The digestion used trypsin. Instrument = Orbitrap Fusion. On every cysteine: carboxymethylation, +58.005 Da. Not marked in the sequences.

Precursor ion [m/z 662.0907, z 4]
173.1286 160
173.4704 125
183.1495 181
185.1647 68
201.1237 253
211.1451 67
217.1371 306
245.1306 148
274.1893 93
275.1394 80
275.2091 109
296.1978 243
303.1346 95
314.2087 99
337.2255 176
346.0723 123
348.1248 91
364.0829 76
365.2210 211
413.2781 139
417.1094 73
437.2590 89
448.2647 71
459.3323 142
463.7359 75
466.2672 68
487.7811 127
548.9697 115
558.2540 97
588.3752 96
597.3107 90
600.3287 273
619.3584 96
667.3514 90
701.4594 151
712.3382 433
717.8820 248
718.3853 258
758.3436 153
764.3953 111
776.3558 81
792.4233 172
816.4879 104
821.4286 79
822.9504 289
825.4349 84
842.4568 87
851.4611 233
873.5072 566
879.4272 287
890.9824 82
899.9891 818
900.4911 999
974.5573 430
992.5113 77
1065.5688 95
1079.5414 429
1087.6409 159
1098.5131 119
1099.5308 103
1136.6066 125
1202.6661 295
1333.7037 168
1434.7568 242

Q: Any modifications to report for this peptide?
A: Nope.

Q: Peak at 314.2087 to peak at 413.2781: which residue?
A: Between the peaks lies a gap of 99.0694, matching valine (V), for which the residue mass is 99.0684.

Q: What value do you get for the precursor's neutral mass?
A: 2644.334 Da, calculated as (m/z − 1.00728) × 4.

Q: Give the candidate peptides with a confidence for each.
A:
  LSLVCDSAPGPITMDLTGDLEALKK (99%)

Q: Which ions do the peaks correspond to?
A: {"a2": 173.1286, "internal-PI-CO": 183.1495, "b2": 201.1237, "internal-PI": 211.1451, "y2": 275.2091, "b3-H2O": 296.1978, "b3": 314.2087, "internal-CDS-H2O": 346.0723, "internal-TMD": 348.1248, "internal-CDS": 364.0829, "internal-PGPI": 365.2210, "b4": 413.2781, "y8²⁺": 437.2590, "y4": 459.3323, "internal-PGPIT": 466.2672, "y9²⁺": 487.7811, "y15³⁺": 548.9697, "y5": 588.3752, "internal-PGPITM": 597.3107, "y17³⁺": 600.3287, "y12²⁺": 667.3514, "y6": 701.4594, "y13²⁺": 717.8820, "y13²⁺ M+1": 718.3853, "b7-H2O": 758.3436, "b7": 776.3558, "y7": 816.4879, "y15²⁺": 822.9504, "y16-H2O²⁺": 842.4568, "y16²⁺": 851.4611, "y8": 873.5072, "y17-H2O²⁺": 890.9824, "y17²⁺": 899.9891, "y17²⁺ M+1": 900.4911, "y9": 974.5573, "y10": 1087.6409, "b11": 1098.5131, "y11": 1202.6661, "y12": 1333.7037, "y13": 1434.7568}